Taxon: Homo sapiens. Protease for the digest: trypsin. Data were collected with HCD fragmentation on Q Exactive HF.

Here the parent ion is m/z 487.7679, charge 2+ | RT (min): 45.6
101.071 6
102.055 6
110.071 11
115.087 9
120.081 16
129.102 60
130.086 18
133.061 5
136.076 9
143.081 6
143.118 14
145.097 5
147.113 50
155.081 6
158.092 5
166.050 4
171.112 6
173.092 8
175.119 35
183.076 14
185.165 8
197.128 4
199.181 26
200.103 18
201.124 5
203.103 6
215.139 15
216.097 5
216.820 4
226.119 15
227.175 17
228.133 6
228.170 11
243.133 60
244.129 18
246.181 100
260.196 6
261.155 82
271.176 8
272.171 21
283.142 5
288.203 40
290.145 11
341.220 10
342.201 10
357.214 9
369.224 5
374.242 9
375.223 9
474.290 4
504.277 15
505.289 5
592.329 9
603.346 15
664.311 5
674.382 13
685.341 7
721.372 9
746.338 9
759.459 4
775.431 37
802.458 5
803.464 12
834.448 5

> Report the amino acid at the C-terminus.
That is arginine (R).

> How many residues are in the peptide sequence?
Peptide length = 9 residues.

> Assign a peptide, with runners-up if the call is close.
{"AQTAVSELR": "99%"}

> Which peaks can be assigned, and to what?
m/z 175.119: y1 +R
m/z 288.203: y2 +L
m/z 504.277: y4 +SE
m/z 603.346: y5 +V
m/z 674.382: y6 +A
m/z 775.431: y7 +T
m/z 200.103: b2 +AQ
m/z 158.092: y1-NH3
m/z 271.176: y2-NH3
m/z 244.129: y4-NH3 2+
m/z 183.076: b2-NH3
m/z 283.142: b3-H2O
m/z 101.071: immonium Q
m/z 102.055: immonium E